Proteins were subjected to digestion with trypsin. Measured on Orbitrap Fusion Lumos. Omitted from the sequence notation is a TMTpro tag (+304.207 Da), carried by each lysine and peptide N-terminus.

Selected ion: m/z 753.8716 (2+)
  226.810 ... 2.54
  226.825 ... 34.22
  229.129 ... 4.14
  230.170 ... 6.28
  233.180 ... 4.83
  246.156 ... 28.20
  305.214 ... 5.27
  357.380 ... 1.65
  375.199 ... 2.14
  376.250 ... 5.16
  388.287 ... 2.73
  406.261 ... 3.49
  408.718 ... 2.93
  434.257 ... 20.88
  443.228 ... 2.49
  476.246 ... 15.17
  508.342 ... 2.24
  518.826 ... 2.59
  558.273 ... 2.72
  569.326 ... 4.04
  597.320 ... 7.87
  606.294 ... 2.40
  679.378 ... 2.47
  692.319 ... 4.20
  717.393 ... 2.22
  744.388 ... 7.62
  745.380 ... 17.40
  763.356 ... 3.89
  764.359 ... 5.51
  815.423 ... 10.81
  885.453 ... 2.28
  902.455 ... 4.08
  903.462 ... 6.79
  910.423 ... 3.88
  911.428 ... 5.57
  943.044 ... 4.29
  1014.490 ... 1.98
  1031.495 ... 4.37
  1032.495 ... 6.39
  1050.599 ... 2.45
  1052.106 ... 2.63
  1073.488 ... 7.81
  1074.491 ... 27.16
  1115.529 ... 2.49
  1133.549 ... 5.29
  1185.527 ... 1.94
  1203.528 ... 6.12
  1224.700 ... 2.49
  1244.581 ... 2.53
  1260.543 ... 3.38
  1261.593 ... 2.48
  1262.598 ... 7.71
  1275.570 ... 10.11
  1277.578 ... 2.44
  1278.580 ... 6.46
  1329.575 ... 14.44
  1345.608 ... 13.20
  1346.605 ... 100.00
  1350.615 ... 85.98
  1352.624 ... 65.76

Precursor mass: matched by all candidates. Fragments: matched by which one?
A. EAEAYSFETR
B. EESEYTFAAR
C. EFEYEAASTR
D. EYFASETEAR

D
b and y ions matched to peaks: 2 for A, 4 for B, 2 for C and 14 for D.

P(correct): 99%
Peaks accounted for: 229.129 -> y2-NH3; 246.156 -> y2; 305.214 -> whole tag; 375.199 -> y3; 406.261 -> a1; 434.257 -> b1; 476.246 -> y4; 569.326 -> a2; 597.320 -> b2; 692.319 -> y6; 744.388 -> b3; 763.356 -> y7; 815.423 -> b4; 902.455 -> b5; 910.423 -> y8; 1031.495 -> b6; 1073.488 -> y9; 1261.593 -> b8